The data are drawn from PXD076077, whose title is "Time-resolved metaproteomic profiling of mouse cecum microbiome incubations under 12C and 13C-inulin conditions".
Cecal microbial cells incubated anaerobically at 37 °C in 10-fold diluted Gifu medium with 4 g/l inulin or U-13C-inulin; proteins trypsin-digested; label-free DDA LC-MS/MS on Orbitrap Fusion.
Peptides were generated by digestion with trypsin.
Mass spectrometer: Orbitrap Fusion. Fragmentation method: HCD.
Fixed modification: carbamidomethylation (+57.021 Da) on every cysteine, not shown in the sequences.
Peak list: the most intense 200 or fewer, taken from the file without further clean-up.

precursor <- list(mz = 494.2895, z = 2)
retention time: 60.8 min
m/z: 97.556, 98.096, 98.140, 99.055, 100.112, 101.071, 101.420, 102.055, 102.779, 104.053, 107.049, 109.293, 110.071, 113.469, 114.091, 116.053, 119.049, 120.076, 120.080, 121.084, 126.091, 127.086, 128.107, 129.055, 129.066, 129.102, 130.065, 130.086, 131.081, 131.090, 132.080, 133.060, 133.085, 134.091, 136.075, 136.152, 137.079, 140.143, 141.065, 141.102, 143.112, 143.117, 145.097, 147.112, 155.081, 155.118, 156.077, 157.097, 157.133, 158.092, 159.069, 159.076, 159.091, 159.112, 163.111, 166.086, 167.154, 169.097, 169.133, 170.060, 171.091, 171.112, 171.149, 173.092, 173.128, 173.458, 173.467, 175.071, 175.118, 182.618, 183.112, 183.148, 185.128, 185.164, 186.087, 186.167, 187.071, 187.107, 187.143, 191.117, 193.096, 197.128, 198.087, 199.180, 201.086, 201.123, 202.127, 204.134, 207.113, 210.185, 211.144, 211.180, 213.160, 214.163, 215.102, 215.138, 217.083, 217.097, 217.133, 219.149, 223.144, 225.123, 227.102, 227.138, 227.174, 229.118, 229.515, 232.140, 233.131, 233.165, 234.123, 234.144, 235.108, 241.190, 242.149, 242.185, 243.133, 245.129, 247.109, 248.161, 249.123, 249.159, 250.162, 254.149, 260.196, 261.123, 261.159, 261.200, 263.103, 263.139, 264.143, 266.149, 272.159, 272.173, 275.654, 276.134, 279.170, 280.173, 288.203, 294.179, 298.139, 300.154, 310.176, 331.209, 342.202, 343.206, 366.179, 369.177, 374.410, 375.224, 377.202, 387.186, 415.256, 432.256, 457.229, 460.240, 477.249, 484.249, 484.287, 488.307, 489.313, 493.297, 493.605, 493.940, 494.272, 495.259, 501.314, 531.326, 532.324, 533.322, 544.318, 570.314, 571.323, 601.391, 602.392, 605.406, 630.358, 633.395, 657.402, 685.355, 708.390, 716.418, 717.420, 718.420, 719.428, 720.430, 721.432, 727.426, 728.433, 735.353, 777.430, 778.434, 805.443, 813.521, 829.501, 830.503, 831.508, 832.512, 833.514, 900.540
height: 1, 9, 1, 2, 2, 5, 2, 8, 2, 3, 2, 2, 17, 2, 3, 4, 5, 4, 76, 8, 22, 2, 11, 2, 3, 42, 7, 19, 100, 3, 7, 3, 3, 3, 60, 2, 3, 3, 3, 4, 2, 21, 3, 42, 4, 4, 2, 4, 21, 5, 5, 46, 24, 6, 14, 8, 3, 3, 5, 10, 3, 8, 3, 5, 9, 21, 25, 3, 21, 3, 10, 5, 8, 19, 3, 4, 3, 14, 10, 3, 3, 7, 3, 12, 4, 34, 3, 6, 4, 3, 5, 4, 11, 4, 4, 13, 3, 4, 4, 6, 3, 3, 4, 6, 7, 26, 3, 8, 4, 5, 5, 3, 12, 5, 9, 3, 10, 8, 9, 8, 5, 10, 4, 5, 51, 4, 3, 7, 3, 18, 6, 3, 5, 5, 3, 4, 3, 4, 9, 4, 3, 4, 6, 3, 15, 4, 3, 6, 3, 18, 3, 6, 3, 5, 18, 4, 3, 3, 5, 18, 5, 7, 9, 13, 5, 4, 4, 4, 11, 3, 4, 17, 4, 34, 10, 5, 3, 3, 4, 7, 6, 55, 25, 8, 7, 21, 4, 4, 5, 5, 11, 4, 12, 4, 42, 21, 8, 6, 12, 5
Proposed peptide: SALDLLDIK
Probability correct: 99%
Intensity explained: 35% | Cleavages seen: 8 of 8 | Observed mass: 986.564 Da | Residues whose order the peaks leave open: none
Peak assignments:
mz,ion
129.102,y1-H2O
130.086,y1-NH3
131.081,a2
131.090,y1-NH3 isotope
141.065,b2-H2O
147.112,y1
159.076,b2
242.185,y2-H2O
254.149,b3-H2O
260.196,y2
261.200,y2 isotope
272.159,b3
300.154,int(ALD)
342.202,int(LDL)
343.206,int(LDL) isotope
369.177,b4-H2O
375.224,y3
387.186,b4
415.256,y7 2+
457.229,int(DLLD)
488.307,y4
489.313,y4 isotope
601.391,y5
602.392,y5 isotope
716.418,y6
717.420,y6 isotope
718.420,y6 2nd isotope
719.428,y6 3rd isotope
829.501,y7
830.503,y7 isotope
831.508,y7 2nd isotope
832.512,y7 3rd isotope
900.540,y8